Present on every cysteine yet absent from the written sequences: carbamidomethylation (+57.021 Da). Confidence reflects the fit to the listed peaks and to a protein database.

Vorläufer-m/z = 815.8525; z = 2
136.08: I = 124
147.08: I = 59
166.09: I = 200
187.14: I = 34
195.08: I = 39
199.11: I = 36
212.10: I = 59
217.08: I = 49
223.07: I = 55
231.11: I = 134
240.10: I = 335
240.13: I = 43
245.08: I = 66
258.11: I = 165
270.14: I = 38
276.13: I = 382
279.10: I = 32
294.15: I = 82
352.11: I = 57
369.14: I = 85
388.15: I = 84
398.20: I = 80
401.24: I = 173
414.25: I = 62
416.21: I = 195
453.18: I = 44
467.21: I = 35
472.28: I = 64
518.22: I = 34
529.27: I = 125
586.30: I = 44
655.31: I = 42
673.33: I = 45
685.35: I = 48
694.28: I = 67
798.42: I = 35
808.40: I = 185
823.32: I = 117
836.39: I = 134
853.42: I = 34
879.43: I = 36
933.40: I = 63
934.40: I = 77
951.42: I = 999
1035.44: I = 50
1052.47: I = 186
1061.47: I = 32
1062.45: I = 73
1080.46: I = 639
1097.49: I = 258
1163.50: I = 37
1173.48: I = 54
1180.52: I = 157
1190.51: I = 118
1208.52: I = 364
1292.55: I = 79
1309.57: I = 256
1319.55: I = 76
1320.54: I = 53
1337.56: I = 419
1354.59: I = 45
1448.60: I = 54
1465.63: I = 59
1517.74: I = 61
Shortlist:
  KERDGSYDEQEQF - firm
Modified residues: none
Chemical formula: C68H99N19O28
Calculated mass: 1629.6907 Da
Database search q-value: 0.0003
Taxon: Caenorhabditis elegans
Residues whose order the peaks leave open: K1-R3
Ions assigned:
136.08: I = 124 immonium Y
147.08: I = 59 ?
166.09: I = 200 y1+
187.14: I = 34 ?
195.08: I = 39 ?
199.11: I = 36 ?
212.10: I = 59 ?
217.08: I = 49 internal DE-CO
223.07: I = 55 ?
231.11: I = 134 ?
240.10: I = 335 internal EQ-H2O
240.13: I = 43 b2-H2O+
245.08: I = 66 internal DE
258.11: I = 165 internal EQ
270.14: I = 38 ?
276.13: I = 382 y2-H2O+
279.10: I = 32 internal YD
294.15: I = 82 y2+
352.11: I = 57 ?
369.14: I = 85 ?
388.15: I = 84 ?
398.20: I = 80 ?
401.24: I = 173 ?
414.25: I = 62 b3+
416.21: I = 195 ?
453.18: I = 44 ?
467.21: I = 35 b8-H2O++
472.28: I = 64 ?
518.22: I = 34 ?
529.27: I = 125 b4+
586.30: I = 44 b5+
655.31: I = 42 b6-H2O+
673.33: I = 45 b6+
685.35: I = 48 ?
694.28: I = 67 ?
798.42: I = 35 ?
808.40: I = 185 a7+
823.32: I = 117 ?
836.39: I = 134 b7+
853.42: I = 34 ?
879.43: I = 36 ?
933.40: I = 63 b8-H2O+
934.40: I = 77 b8-NH3+
951.42: I = 999 b8+
1035.44: I = 50 ?
1052.47: I = 186 a9+
1061.47: I = 32 ?
1062.45: I = 73 b9-H2O+
1080.46: I = 639 b9+
1097.49: I = 258 ?
1163.50: I = 37 ?
1173.48: I = 54 ?
1180.52: I = 157 a10+
1190.51: I = 118 b10-H2O+
1208.52: I = 364 b10+
1292.55: I = 79 ?
1309.57: I = 256 a11+
1319.55: I = 76 b11-H2O+
1320.54: I = 53 b11-NH3+
1337.56: I = 419 b11+
1354.59: I = 45 ?
1448.60: I = 54 b12-NH3+
1465.63: I = 59 b12+
1517.74: I = 61 ?

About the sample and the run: The sample was obtained from Caenorhabditis elegans. Proteins were proteolysed with chymotrypsin.